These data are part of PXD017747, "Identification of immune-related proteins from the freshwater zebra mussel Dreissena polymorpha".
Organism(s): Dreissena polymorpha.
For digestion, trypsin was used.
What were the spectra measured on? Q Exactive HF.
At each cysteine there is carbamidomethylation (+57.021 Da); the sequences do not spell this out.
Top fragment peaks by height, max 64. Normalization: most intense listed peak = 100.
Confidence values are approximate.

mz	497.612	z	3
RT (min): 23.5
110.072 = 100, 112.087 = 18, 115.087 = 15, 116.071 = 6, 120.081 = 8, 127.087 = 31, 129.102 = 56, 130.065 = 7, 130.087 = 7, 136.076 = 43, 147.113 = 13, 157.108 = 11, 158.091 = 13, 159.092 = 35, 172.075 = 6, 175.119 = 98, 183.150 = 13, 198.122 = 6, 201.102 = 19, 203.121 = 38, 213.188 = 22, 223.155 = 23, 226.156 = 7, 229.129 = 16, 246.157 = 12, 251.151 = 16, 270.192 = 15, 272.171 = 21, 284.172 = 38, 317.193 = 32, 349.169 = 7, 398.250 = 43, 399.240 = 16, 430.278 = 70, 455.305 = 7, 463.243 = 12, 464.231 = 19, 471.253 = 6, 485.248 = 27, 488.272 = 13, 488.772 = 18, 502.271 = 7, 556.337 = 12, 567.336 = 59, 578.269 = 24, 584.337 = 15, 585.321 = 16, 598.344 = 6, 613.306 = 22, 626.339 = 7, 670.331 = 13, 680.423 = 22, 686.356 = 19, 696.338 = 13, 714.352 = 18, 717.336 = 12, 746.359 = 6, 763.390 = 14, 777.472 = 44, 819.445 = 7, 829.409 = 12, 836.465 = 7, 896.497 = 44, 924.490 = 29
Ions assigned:
  110.072 imm(H)
  112.087 imm(R-NH3)
  157.108 y1-H2O
  158.091 y1-NH3
  175.119 y1
  223.155 int(LH-CO)
  229.129 y2-NH3
  246.157 y2
  251.151 int(LH)
  284.172 y5^2
  317.193 y3
  349.169 b6-NH3^2
  430.278 y4
  485.248 b4
  567.336 y5
  613.306 b5
  680.423 y6
  686.356 a6
  696.338 b6-H2O
  714.352 b6
  777.472 y7
  896.497 a8
  924.490 b8
Putative IDs:
  AREQQTPLHIAAR: almost certain, 99%
Calculated monoisotopic mass: 1489.8114 Da | Explained intensity: 53% | Bond coverage: 9 of 12 | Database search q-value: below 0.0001 | From protein: Ankyrin (DPMN_032706, A0A9D4RKC4) | Position in protein: 472-484 | Measured neutral mass: 1489.814 Da | Order taken from the database: A1-Q4